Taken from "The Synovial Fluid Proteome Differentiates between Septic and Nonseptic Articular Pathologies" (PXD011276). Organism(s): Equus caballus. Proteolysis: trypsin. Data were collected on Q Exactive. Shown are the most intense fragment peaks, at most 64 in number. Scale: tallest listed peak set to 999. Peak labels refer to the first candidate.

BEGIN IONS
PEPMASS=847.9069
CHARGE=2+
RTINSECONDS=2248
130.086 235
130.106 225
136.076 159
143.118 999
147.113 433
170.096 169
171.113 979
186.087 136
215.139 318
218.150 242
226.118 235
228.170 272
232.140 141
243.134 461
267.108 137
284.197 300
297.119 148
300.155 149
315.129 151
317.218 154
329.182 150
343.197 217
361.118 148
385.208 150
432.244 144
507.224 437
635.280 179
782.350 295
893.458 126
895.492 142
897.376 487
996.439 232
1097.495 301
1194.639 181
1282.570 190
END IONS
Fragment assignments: 147.113 y1, 218.150 y2, 507.224 y4, 635.280 y5, 782.350 y6, 897.376 y7, 996.439 y8, 1097.495 y9, 1282.570 y11, 171.113 b2, 284.197 b3, 130.086 y1-17, 329.182 y3-18, 143.118 a2, 186.087 int. GQ, 215.139 int. IE-28, 243.134 int. IE, 297.119 int. EGQ-18, 300.155 int. IEG, 315.129 int. EGQ, 361.118 int. C[+57.0215]EA
First choice: AVIEGQTVDFQC[+57.0215]EAK [99%]
Mods: carbamidomethylation on C12; Molecular formula: C72H115N19O26S; Theoretical neutral mass: 1693.7981 Da; Intensity explained: 74%; Bond coverage: 11 of 14; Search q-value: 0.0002